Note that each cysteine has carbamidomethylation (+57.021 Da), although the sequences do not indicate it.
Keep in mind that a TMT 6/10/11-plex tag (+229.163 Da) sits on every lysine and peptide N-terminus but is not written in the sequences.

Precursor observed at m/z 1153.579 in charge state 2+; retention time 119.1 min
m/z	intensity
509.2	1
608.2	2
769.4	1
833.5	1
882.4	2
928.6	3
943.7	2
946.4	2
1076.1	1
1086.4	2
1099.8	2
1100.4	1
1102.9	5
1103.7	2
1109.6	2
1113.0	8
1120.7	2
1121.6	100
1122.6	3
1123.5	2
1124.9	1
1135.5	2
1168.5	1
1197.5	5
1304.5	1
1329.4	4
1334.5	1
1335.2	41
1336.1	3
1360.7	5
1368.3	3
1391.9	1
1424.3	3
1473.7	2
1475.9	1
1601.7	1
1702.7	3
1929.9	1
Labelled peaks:
1360.7: y12
1197.5: y11
1702.7: y15
928.6: b6-H2O
1109.6: b7
1473.7: y13
Proposed sequence: M[+15.9949]NLTQLYGSNTAGYIVCR
Confidence: strong, 90%
Mods: oxidation on M1
Molecular formula: C96[13C]4H161N26[15N]O31S2
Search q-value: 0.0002
Protein: Nuclear pore complex protein Nup160 (NUP160, Q12769)
Neutral mass: 2305.143 Da

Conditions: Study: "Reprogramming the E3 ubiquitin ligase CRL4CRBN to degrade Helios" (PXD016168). The sample was obtained from Homo sapiens. Sample conditions: run type: fraction series; strain: Jurkat; material: cells; health: T-cell acute lymphoblastic leukemia cell line; time: 4 hours; tmt channels: vehicle (DMSO) x3, ALV1 1 µM, ALV2 1 µM; fraction: 9. For digestion, trypsin was used. Instrument: Orbitrap Fusion Lumos, CID. Fragment m/z values are accurate only to about 0.5.